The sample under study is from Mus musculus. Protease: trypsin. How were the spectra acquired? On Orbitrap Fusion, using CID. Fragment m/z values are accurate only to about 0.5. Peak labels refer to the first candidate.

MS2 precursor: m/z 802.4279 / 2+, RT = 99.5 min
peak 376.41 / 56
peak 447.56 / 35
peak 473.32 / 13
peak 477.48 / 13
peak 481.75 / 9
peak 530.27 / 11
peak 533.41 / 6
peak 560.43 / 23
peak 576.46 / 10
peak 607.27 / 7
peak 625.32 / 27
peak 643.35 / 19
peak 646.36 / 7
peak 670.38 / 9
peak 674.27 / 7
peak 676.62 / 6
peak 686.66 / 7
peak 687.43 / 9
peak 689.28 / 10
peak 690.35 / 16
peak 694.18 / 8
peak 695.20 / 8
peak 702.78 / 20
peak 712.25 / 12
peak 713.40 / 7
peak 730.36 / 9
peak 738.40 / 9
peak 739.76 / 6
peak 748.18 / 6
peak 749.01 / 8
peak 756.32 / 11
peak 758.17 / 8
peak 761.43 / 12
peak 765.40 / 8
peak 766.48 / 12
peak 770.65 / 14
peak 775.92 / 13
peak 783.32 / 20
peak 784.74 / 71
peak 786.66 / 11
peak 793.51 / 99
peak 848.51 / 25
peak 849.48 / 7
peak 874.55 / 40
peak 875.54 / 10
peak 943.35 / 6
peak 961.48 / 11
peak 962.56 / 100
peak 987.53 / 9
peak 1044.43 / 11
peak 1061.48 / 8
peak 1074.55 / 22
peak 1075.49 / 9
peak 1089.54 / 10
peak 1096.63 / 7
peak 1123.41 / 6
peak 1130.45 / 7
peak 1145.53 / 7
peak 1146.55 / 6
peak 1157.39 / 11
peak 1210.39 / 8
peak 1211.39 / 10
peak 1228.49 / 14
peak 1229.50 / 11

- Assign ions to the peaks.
  y1 +K[+229.1629] = 376.41, y2 +A = 447.56, y3 +L = 560.43, y4 +E = 689.28, y6 +AN = 874.55, y7 +L = 987.53, y8 +S = 1074.55, y9 +A = 1145.53, b6 = 530.27, b8 +SL = 730.36, b11 +ANE = 1044.43, b12 +L = 1157.39, b13 +A = 1228.49, b8-H2O = 712.25, b9-H2O = 783.32, p-H2O²⁺ = 793.51, y6 isotope = 875.54, y8 isotope = 1075.49, b13 isotope = 1229.50

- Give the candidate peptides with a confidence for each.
  SGENAASLANELAK[+229.1629]
P(correct): 0.98

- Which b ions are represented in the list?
  b6, b8, b11, b12 and b13.

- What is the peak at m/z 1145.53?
  The signal at m/z 1145.53 is annotated y9: the last 9 residues (ASLANELAK), charge 1+.

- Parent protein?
  Adhesion G protein-coupled receptor L2 (Adgrl2, Q8JZZ7), residues 539 to 552.